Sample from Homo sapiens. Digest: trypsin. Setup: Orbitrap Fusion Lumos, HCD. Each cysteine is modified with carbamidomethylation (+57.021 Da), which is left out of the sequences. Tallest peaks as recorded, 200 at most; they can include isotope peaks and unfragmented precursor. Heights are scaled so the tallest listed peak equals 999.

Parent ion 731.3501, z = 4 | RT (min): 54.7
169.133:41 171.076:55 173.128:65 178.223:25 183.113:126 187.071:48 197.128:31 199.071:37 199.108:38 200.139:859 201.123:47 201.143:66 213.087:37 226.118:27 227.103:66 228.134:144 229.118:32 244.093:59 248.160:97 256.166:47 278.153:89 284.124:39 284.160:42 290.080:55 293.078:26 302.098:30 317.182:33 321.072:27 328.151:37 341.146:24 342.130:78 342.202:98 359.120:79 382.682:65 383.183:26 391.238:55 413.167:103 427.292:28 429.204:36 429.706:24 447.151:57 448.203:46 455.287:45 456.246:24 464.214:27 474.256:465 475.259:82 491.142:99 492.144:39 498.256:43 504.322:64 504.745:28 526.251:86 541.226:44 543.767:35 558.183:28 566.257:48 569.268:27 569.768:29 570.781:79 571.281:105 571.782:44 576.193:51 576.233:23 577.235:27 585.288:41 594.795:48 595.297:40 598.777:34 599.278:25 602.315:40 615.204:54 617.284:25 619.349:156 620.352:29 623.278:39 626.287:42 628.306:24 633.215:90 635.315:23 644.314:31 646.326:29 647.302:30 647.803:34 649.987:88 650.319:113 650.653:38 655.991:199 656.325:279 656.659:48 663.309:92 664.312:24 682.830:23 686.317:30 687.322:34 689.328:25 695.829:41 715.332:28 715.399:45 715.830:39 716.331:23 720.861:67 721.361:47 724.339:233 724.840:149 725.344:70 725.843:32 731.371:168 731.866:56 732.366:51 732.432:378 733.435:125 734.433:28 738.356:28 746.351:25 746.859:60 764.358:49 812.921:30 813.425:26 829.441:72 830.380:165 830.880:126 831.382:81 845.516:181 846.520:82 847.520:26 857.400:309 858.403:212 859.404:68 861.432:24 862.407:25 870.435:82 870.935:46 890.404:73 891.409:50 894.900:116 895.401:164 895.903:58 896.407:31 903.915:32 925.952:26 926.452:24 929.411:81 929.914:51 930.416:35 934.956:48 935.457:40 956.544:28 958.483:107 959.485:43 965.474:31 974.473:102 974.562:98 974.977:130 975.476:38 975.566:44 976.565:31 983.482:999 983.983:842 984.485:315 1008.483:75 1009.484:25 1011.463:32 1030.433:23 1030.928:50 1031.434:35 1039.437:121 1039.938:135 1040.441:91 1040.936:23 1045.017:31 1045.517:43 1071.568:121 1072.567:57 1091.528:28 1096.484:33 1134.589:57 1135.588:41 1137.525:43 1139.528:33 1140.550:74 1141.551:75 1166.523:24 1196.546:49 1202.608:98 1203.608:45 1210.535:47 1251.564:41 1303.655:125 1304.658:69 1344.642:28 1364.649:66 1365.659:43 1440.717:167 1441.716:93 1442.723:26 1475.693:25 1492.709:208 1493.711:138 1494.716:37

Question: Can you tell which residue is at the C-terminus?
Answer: K (lysine).

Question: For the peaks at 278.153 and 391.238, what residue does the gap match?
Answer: Gap of 113.085 observed, consistent with residue mass 113.084 for leucine or isoleucine (L/I).

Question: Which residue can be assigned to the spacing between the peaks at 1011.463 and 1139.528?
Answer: Gap: 128.065 | Match: glutamine (Q) | Residue mass: 128.059

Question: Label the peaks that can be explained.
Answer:
| m/z | ion |
|---|---|
| 278.153 | y2 |
| 391.238 | y3 |
| 504.322 | y4 |
| 619.349 | y5 |
| 845.516 | y7 |
| 974.562 | y8 |
| 1134.589 | y9 |
| 738.356 | y12²⁺ |
| 284.124 | b3 |
| 341.146 | b4 |
| 566.257 | b6 |
| 623.278 | b7 |
| 1011.463 | b11 |
| 1139.528 | b12 |
| 1196.546 | b13 |
| 598.777 | b13²⁺ |
| 647.302 | b14²⁺ |
| 695.829 | b15²⁺ |
| 724.339 | b16²⁺ |
| 830.380 | b18²⁺ |
| 894.900 | b19²⁺ |
| 1039.437 | b21²⁺ |
| 715.399 | y6-NH3 |
| 956.544 | y8-H2O |
| 1141.551 | y21-H2O²⁺ |
| 687.322 | b15-NH3²⁺ |
| 715.332 | b16-H2O²⁺ |
| 715.830 | b16-NH3²⁺ |
| 764.358 | b17-NH3²⁺ |
| 1030.433 | b21-H2O²⁺ |
| 1030.928 | b21-NH3²⁺ |
| 342.130 | PDE internal |
| 342.202 | ILD internal |
| 455.287 | ILDI internal |
| 464.214 | PPGPD internal |
| 599.278 | b13²⁺+i |
| 620.352 | y5+i |
| 647.803 | b14²⁺+i |
| 716.331 | b16-NH3²⁺+i |
| 724.840 | b16²⁺+i |
| 725.344 | b16²⁺+2i |
| 725.843 | b16²⁺+3i |
| 830.880 | b18²⁺+i |
| 831.382 | b18²⁺+2i |
| 846.520 | y7+i |
| 847.520 | y7+2i |
| 895.401 | b19²⁺+i |
| 895.903 | b19²⁺+2i |
| 896.407 | b19²⁺+3i |
| 975.566 | y8+i |
| 976.565 | y8+2i |
| 1031.434 | b21-NH3²⁺+i |
| 1039.938 | b21²⁺+i |
| 1040.441 | b21²⁺+2i |
| 1040.936 | b21²⁺+3i |
| 1135.588 | y9+i |

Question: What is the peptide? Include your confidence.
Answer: {"GPEGPQGPPGHQGPPGPDECEILDIIMK": "99%"}
Probably co-isolated: NLPEDAIHTMIENLQPETK, charge 3, m/z 731.70; its peaks: b2 228.134, y2 248.160, y4 474.256, y5 602.315, y7 829.441, y8 958.483, y9 1071.568, y10 1202.608, y11 1303.655, b12 1364.649, y12 1440.717